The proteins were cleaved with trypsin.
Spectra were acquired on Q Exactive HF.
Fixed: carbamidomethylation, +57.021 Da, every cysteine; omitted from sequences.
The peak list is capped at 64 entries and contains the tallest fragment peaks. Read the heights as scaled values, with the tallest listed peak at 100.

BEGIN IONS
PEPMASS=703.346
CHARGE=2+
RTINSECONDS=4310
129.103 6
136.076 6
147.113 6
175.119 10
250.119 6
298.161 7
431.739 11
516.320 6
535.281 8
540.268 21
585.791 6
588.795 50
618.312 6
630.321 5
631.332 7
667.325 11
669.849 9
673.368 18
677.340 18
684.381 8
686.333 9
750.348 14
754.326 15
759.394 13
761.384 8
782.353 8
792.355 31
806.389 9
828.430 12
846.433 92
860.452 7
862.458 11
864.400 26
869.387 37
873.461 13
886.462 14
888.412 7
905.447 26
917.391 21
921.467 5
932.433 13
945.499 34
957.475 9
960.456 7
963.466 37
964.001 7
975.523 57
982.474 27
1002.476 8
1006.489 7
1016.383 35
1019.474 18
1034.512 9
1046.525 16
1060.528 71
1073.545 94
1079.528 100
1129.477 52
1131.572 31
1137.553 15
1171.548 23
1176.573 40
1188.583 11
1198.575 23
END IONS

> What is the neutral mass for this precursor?
Result 1404.677 Da; calc: (m/z − 1.00728) × 2.

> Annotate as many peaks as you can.
147.113: y1, 667.325: y5, 782.353: y6, 869.387: y7, 982.474: y8, 1079.528: y9, 540.268: y9++, 1176.573: y10, 588.795: y10++, 129.103: y1-H2O, 535.281: y4-NH3, 630.321: y11-H2O++, 136.076: immonium Y

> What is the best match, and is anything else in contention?
AGTPPLSDDEYLK - 0.99

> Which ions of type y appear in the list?
y1, y5, y6, y7, y8, y9 and y10.

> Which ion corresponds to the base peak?
m/z 1079.528 = y9; the last 9 residues (PLSDDEYLK), charge 1+.